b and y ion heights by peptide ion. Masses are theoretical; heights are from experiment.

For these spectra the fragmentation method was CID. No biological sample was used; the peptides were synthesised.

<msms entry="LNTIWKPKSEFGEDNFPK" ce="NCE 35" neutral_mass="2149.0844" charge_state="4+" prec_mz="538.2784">
<mass>620.304 679.674 510.937 641.660 505.277 701.380 636.316 749.346 697.833 668.667 880.436 467.922 244.166 672.869 806.368 403.688 448.915 599.335 765.901 228.134 310.656 391.234 549.279 587.293 628.345 823.415 433.207 570.282 756.440 329.182 378.724 442.266 375.177 477.222 607.977 649.307 427.250 465.558 508.256 953.436 961.986 585.259 854.920 399.892 491.298 761.880</mass>
<RelativeIntensity>1000 970 860 850 760 370 350 250 200 190 190 180 160 160 160 150 150 150 140 120 110 110 110 100 100 90 80 80 80 70 70 70 60 50 50 50 40 40 40 40 40 30 30 20 20 20</RelativeIntensity>
<ann>"y(5)" "y(17)^3+" "b(13)^3+" "y(16)^3+" "y(4)" "b(12)^2+" "b(16)^3+" "y(6)" "y(12)^2+" "b(17)^3+" "b(15)^2+" "b(12)^3+" "y(2)" "b(11)^2+" "y(7)" "y(7)^2+" "b(11)^3+" "b(10)^2+" "b(13)^2+" "b(2)" "y(5)^2+" "y(3)" "b(14)^3+" "b(15)^3+" "b(5)" "b(14)^2+" "y(11)^3+" "y(14)^3+" "b(6)" "b(3)" "b(6)^2+" "b(4)" "y(6)^2+" "y(8)^2+" "y(15)^3+" "y(11)^2+" "b(7)^2+" "y(12)^3+" "y(13)^3+" "y(8)" "y(16)^2+" "y(10)^2+" "y(14)^2+" "b(10)^3+" "b(8)^2+" "y(13)^2+"</ann>
</msms>

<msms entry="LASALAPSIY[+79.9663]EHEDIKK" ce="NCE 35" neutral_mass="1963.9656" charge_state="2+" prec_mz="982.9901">
<mass>1438.661 719.834 1509.698 890.930 1341.609 755.353 527.319 1141.493 811.895 1577.688 847.413 909.937 456.282 711.404 769.420 1462.661 388.292 898.463 1690.772 343.198 503.319 632.361 671.308 926.448 1254.577 1333.619 824.488 1196.560 1622.783 624.372 845.890 1067.517</mass>
<RelativeIntensity>1000 180 170 160 150 140 110 110 90 70 60 60 50 50 50 50 40 40 40 30 30 30 30 30 30 30 20 20 20 10 10 10</RelativeIntensity>
<ann>"y(11)" "y(11)^2+" "y(12)" "y(15)^2+" "y(10)" "y(12)^2+" "b(6)" "y(8)" "y(13)^2+" "b(14)" "y(14)^2+" "b(16)^2+" "b(5)" "b(8)" "y(6)" "b(13)" "y(3)" "y(7)" "b(15)" "b(4)" "y(4)" "y(5)" "y(10)^2+" "y(16)^2+" "y(9)" "b(12)" "b(9)" "b(11)" "y(13)" "b(7)" "b(15)^2+" "b(10)"</ann>
</msms>

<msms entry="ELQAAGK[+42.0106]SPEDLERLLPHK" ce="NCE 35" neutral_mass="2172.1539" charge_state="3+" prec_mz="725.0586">
<mass>830.954 717.391 866.473 901.992 673.875 802.444 966.021 1014.031 513.267 560.827 625.349 371.193 381.224 442.230 1005.620 243.134 494.309 503.314 570.288 705.841 740.394 827.426 840.434 892.536 945.502 382.250 414.217 584.778 924.479 1022.563 1053.521 1281.632</mass>
<RelativeIntensity>1000 470 420 360 140 140 110 70 60 50 40 30 30 30 30 20 20 20 20 20 20 20 20 20 20 10 10 10 10 10 10 10</RelativeIntensity>
<ann>"y(14)^2+" "y(12)^2+" "y(15)^2+" "y(16)^2+" "y(11)^2+" "y(13)^2+" "y(17)^2+" "b(18)^2+" "b(5)" "y(9)^2+" "y(10)^2+" "b(3)" "y(3)" "b(4)" "y(8)" "b(2)" "y(4)" "y(8)^2+" "b(6)" "b(13)^2+" "b(7)" "b(8)" "b(15)^2+" "y(7)" "b(17)^2+" "y(6)^2+" "b(8)^2+" "b(11)^2+" "b(9)" "y(18)^2+" "b(10)" "b(12)"</ann>
</msms>

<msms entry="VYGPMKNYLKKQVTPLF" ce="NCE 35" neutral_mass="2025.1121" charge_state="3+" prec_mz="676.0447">
<mass>825.955 882.497 931.024 775.432 376.223 853.987 964.029 533.773 874.482 263.139 477.271 832.493 661.868 790.392 953.455 1066.539 320.160 548.254 597.821 725.897 805.460 960.588 279.170 480.797 576.339 618.871 739.940 704.398 1194.634</mass>
<RelativeIntensity>1000 890 490 230 150 130 120 90 90 80 70 50 40 40 40 40 30 30 30 30 30 30 20 20 20 20 20 10 10</RelativeIntensity>
<ann>"b(14)^2+" "y(15)^2+" "b(16)^2+" "b(13)^2+" "y(3)" "y(14)^2+" "y(16)^2+" "b(9)^2+" "b(15)^2+" "b(2)" "y(4)" "y(7)" "b(11)^2+" "b(7)" "b(8)" "b(9)" "b(3)" "b(5)" "b(10)^2+" "b(12)^2+" "y(13)^2+" "y(8)" "y(2)" "y(8)^2+" "y(5)" "y(10)^2+" "y(12)^2+" "y(6)" "b(10)"</ann>
</msms>

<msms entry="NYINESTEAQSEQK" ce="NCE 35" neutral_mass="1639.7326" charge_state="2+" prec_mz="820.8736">
<mass>1250.550 1007.464 690.342 491.246 391.198 1150.501 1136.507 1363.634 920.432 634.283 682.320 619.305 951.405 763.852 505.241 1022.443 1366.576 278.114 1237.533 721.315 275.171 1494.634 404.214 504.236 625.778 460.720</mass>
<RelativeIntensity>1000 630 580 480 380 370 360 360 330 320 270 230 160 150 130 130 130 120 100 80 60 60 50 50 30 10</RelativeIntensity>
<ann>"y(11)" "y(9)" "y(6)" "y(4)" "b(3)" "b(10)" "y(10)" "y(12)" "y(8)" "b(5)" "y(12)^2+" "y(5)" "b(8)" "y(13)^2+" "b(4)" "b(9)" "b(12)" "b(2)" "b(11)" "b(6)" "y(2)" "b(13)" "y(3)" "y(9)^2+" "y(11)^2+" "y(8)^2+"</ann>
</msms>

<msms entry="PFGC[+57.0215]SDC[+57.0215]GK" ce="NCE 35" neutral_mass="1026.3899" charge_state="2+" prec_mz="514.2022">
<mass>783.276 364.165 664.240 930.344 245.128 566.224 465.676 726.255 462.181 479.192 302.150 824.270 549.213 881.292 204.134 392.142</mass>
<RelativeIntensity>1000 370 290 240 180 120 90 80 70 70 50 40 30 30 20 10</RelativeIntensity>
<ann>"y(7)" "y(3)" "b(6)" "y(8)" "b(2)" "y(5)" "y(8)^2+" "y(6)" "b(4)" "y(4)" "b(3)" "b(7)" "b(5)" "b(8)" "y(2)" "y(7)^2+"</ann>
</msms>

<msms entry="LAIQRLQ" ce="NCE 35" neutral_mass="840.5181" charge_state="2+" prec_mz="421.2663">
<mass>329.206 657.404 544.320 185.128 695.456 582.372 416.262 298.213 364.724 728.441 147.076 260.160 348.232 291.690 426.271</mass>
<RelativeIntensity>1000 550 500 260 190 160 130 100 100 100 80 60 20 10 10</RelativeIntensity>
<ann>"y(5)^2+" "y(5)" "y(4)" "b(2)" "b(6)" "b(5)" "y(3)" "b(3)" "y(6)^2+" "y(6)" "y(1)" "y(2)" "b(6)^2+" "b(5)^2+" "b(4)"</ann>
</msms>

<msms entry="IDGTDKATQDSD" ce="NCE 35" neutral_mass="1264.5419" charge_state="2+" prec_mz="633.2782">
<mass>566.759 930.453 1037.438 1045.480 802.394 502.214 701.346 565.210 519.223 221.077 464.162 764.342 879.369 336.104 523.243 576.736 229.118 1152.465 980.417 387.187 1132.512</mass>
<RelativeIntensity>1000 627 373 356 254 203 203 169 153 136 136 136 136 119 119 119 85 85 51 34 17</RelativeIntensity>
<ann>"b(11)^2+" "b(9)" "y(10)" "b(10)" "b(8)" "b(5)" "b(7)" "y(5)" "y(10)^2+" "y(2)" "y(4)" "y(7)" "y(8)" "y(3)" "b(10)^2+" "y(11)^2+" "b(2)" "y(11)" "y(9)" "b(4)" "b(11)"</ann>
</msms>

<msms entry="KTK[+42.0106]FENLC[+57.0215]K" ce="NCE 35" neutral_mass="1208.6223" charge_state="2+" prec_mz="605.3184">
<mass>1081.535 1063.524 810.381 903.493 980.487 541.271 307.143 534.270 663.313 395.708 676.366 790.409 547.324 452.250 420.228 532.266 490.747 230.150 400.255 338.687 274.166 332.160</mass>
<RelativeIntensity>1000 690 480 410 390 360 320 280 200 180 170 160 140 120 110 100 90 60 60 50 10 10</RelativeIntensity>
<ann>"y(8)" "b(8)" "y(6)" "b(7)" "y(7)" "y(8)^2+" "y(2)" "y(4)" "y(5)" "b(6)^2+" "b(5)" "b(6)" "b(4)" "b(7)^2+" "y(3)" "b(8)^2+" "y(7)^2+" "b(2)" "b(3)" "b(5)^2+" "b(4)^2+" "y(5)^2+"</ann>
</msms>

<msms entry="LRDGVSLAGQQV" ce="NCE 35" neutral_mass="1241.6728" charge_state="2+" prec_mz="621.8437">
<mass>563.304 812.462 741.425 997.543 541.309 502.262 702.378 246.145 869.484 499.275 431.225 385.219 973.495 314.674 628.341 270.192 442.241 565.302 615.346 435.246 374.203 406.735 858.468 1125.601 801.446</mass>
<RelativeIntensity>1000 770 590 530 500 230 230 170 150 140 130 110 100 80 60 50 40 40 40 30 20 20 20 20 10</RelativeIntensity>
<ann>"b(11)^2+" "b(8)" "b(7)" "b(10)" "b(5)" "y(5)" "y(7)" "y(2)" "b(9)" "b(10)^2+" "y(4)" "b(3)" "y(10)" "b(6)^2+" "b(6)" "b(2)" "b(4)" "y(11)^2+" "y(6)" "b(9)^2+" "y(3)" "b(8)^2+" "y(9)" "b(11)" "y(8)"</ann>
</msms>

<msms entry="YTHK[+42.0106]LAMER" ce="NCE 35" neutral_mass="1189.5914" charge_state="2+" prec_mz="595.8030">
<mass>463.747 619.323 789.429 506.239 514.271 572.283 435.202 685.367 926.488 756.404 402.177 1016.487 304.162 887.444 175.119 265.118</mass>
<RelativeIntensity>1000 300 260 190 130 130 110 100 100 90 50 50 30 30 20 10</RelativeIntensity>
<ann>"y(7)^2+" "y(5)" "y(6)" "y(4)" "y(8)^2+" "b(4)" "y(3)" "b(5)" "y(7)" "b(6)" "b(3)" "b(8)" "y(2)" "b(7)" "y(1)" "b(2)"</ann>
</msms>